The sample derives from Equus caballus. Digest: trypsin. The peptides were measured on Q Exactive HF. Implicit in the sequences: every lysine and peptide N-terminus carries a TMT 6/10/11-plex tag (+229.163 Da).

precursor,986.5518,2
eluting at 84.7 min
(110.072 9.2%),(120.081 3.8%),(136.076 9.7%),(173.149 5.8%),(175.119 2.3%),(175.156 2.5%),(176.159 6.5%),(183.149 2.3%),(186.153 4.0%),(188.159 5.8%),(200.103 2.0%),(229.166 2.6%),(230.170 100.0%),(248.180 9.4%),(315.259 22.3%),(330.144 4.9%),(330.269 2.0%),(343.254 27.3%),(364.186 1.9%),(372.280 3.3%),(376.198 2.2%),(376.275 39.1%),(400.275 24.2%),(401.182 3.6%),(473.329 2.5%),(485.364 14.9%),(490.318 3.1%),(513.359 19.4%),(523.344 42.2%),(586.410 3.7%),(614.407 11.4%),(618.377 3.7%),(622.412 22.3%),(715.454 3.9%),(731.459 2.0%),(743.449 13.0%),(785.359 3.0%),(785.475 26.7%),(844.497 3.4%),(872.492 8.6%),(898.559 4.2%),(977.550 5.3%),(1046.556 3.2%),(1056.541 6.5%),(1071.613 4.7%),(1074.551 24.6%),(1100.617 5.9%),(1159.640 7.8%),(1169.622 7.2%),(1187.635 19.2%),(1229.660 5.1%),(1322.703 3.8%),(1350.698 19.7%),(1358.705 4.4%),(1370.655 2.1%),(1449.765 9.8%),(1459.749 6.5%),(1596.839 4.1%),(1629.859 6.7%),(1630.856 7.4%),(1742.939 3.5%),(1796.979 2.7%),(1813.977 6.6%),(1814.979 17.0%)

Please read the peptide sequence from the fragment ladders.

In neutral form, the 2+ precursor at m/z 986.5518 has a mass of 1971.089 Da.

y fragments, read from the C-terminus, starting with one water and one proton (19.018):
y1 376.275: +357.257 = K(+229.16)
y2 523.344: +147.069 = F
y3 622.412: +99.068 = V
y4 785.475: +163.063 = Y
y5 898.559: +113.084 = L/I
y7 1100.617: +202.058 = possibly A + M, or C + V, or D + S
y8 1229.660: +129.043 = E
y9 1358.705: +129.045 = E
y10 1459.749: +101.044 = T
y12 1629.859: +170.110 = possibly A + V, or G + L/I
Spacing between the final y ion and MH+: 342.24 = L/I with the terminal +229.16

Stepping through the b ions from the N-terminus, beginning from a proton (1.007):
b1 343.254: +342.247 = L/I with the terminal +229.16
b2 400.275: +57.021 = G
b3 513.359: +113.084 = L/I
b4 614.407: +101.048 = T
b5 743.449: +129.042 = E
b6 872.492: +129.043 = E
b8 1074.551: +202.059 = possibly A + M, or C + V, or D + S
b9 1187.635: +113.084 = L/I
b10 1350.698: +163.063 = Y
b11 1449.765: +99.067 = V
b12 1596.839: +147.074 = F
Whole peptide (MH+, less water) minus the last b ion: 357.25 = K(+229.16)

Sequence with mass gaps: LGLTEE[202.059 Da]LYVFK. L stands for leucine or isoleucine, which have the same mass.

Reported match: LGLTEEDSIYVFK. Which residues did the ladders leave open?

202.059 Da is DS, whose residues add up to 202.059.
Total: 1971.097 Da calculated, 1971.089 Da from the precursor.

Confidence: 0.99
Assigned peaks: 120.081 is immonium F, 136.076 is immonium Y, 230.170 is tag ion, 315.259 is a1, 343.254 is b1, 364.186 is int SIY, 372.280 is a2, 376.275 is y1, 400.275 is b2, 485.364 is a3, 513.359 is b3, 523.344 is y2, 586.410 is a4, 614.407 is b4, 622.412 is y3, 715.454 is a5, 743.449 is b5, 785.475 is y4, 844.497 is a6, 872.492 is b6, 898.559 is y5, 977.550 is precursor-H2O²⁺, 1046.556 is a8, 1056.541 is b8-H2O, 1074.551 is b8, 1100.617 is y7, 1159.640 is a9, 1169.622 is b9-H2O, 1187.635 is b9, 1229.660 is y8, 1322.703 is a10, 1350.698 is b10, 1358.705 is y9, 1449.765 is b11, 1459.749 is y10, 1596.839 is b12, 1629.859 is y12, 1630.856 is y12 isotope